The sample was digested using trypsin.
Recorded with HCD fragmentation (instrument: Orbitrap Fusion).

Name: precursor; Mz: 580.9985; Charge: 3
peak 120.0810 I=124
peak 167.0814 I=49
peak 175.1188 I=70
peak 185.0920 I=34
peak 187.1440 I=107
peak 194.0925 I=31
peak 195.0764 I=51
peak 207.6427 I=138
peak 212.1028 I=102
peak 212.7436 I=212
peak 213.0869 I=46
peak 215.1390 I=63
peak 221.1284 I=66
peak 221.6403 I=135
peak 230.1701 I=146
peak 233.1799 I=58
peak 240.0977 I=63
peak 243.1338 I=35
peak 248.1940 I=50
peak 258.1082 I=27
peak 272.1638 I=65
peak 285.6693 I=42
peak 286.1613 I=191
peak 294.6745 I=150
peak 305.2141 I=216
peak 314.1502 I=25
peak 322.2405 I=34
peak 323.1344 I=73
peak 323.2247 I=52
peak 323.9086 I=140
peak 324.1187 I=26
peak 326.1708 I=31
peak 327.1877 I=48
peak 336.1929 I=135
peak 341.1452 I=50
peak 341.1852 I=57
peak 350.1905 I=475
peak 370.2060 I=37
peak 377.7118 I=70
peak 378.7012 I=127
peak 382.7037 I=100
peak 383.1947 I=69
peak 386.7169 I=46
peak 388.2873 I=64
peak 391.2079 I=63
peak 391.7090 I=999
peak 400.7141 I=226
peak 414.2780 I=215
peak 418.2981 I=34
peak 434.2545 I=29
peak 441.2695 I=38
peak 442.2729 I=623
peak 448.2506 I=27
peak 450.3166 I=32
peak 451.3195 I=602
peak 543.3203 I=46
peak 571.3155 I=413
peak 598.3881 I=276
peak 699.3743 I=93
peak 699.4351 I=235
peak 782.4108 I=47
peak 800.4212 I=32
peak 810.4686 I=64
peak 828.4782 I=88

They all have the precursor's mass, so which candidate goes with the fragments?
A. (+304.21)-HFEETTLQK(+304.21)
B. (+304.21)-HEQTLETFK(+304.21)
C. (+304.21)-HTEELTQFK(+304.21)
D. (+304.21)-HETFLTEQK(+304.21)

(+304.21)-HEQTLETFK(+304.21), listed as B. The number of matched b and y ions is 3 for A, 12 for B, 6 for C and 5 for D.

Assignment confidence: confident, 99%
Explained peaks: 451.3195: y1; 598.3881: y2; 699.4351: y3; 828.4782: y4; 442.2729: b1; 221.6403: b1++; 571.3155: b2; 286.1613: b2++; 699.3743: b3; 350.1905: b3++; 800.4212: b4; 400.7141: b4++; 810.4686: y4-H2O; 341.1852: b3-H2O++; 782.4108: b4-H2O; 391.7090: b4-H2O++; 448.2506: b5-H2O++; 414.2780: a1; 543.3203: a2; 187.1440: int TL-CO; 215.1390: int TL; 240.0977: int EQ-H2O; 243.1338: int LE; 258.1082: int EQ; 120.0810: imm. F; 305.2141: tag ion